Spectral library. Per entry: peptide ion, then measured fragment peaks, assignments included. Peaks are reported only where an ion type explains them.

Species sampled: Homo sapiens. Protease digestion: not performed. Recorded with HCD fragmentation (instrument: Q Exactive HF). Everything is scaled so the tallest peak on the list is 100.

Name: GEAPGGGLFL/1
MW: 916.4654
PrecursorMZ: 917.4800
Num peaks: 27
70.066 21 imm(P)
86.097 18 imm(L/I)
120.081 13 imm(F)
172.073 6 int GGG
187.072 9 b2
212.104 15 int PGG
226.119 4 int APG
228.135 6 int GGL
258.109 16 b3
261.160 3 y2-18
269.125 46 int PGGG
279.172 16 y2
283.140 4 int APGG
285.157 7 int GGGL
375.204 5 int GGLF
382.210 83 int PGGGL
469.206 6 b6
508.218 4 b7-18
526.227 9 b7
529.279 39 int PGGGLF
611.318 11 a8
621.301 13 b8-18
639.312 23 b8
660.374 100 y7
731.411 13 y8
758.383 5 a9
786.380 9 b9
How sure: confident, 99%

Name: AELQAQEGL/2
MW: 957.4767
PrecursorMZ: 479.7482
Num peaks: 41
84.045 13 imm(E-18)
86.097 100 imm(L/I)
101.072 11 imm(Q)
102.056 19 imm(E)
132.102 56 y1
159.077 2 int EG-28
169.062 3 int EG-18
171.113 4 y2-18
172.109 2 int QA-28
173.093 20 a2
183.077 5 b2-18
187.072 4 int EG
189.124 36 y2
200.104 19 int QA
201.088 40 b2
215.140 3 int EL-28
225.124 2 int EL-18
240.099 3 int QE-18
242.151 17 int LQ
243.135 2 int EL
258.109 6 int QE
286.178 2 a3
296.162 2 b3-18
300.156 8 y3-18
311.136 7 int AQE-18
313.188 4 int LQA
314.172 11 b3
315.131 3 int QEG
318.167 5 y3
328.163 3 int QAQ
329.147 6 int AQE
353.183 4 int ELQ-18
371.194 2 int ELQ
386.169 2 int AQEG
424.220 3 b4-18
428.216 5 y4-18
441.250 2 int LQAQ
442.231 6 b4
457.206 2 int QAQE
513.269 5 b5
641.330 2 b6
How sure: confident, 99%

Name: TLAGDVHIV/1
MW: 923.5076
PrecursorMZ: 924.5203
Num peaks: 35
72.082 7 imm(V)
86.097 14 imm(L/I)
110.072 100 imm(H)
187.145 10 a2
209.140 4 int VH-28
215.140 13 b2
223.156 26 int HI-28
231.171 5 y2
237.135 36 int VH
242.150 2 int LAG
244.094 5 int AGD
251.151 63 int HI
286.177 4 b3
343.162 4 int AGDV
350.220 23 y3-18
352.162 5 int DVH
357.178 4 int LAGD
368.230 89 y3
409.184 9 int GDVH
440.216 15 b5-18
458.226 20 b5
467.300 21 y4
529.300 8 a6
539.284 16 b6-18
557.295 17 b6
582.326 3 y5
639.349 6 y6
666.359 43 a7
676.343 26 b7-18
694.354 98 b7
710.385 8 y7
779.444 15 a8
789.425 6 b8-18
807.438 36 b8
906.505 5 p-18
How sure: confident, 99%

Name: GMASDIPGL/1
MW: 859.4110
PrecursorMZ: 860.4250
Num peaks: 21
70.066 28 imm(P)
86.097 22 imm(L/I)
104.054 11 imm(M)
161.075 5 a2
171.113 5 y2-18
189.070 13 b2
189.124 3 y2
256.093 6 int ASD-18
260.108 13 b3
268.166 3 y3-18
274.104 10 int ASD
286.177 100 y3
329.128 4 b4-18
347.139 4 b4
399.260 8 y4
405.145 5 int MASD
444.157 16 b5-18
462.167 23 b5
547.256 11 a6
557.241 12 b6-18
575.252 14 b6
How sure: confident, 99%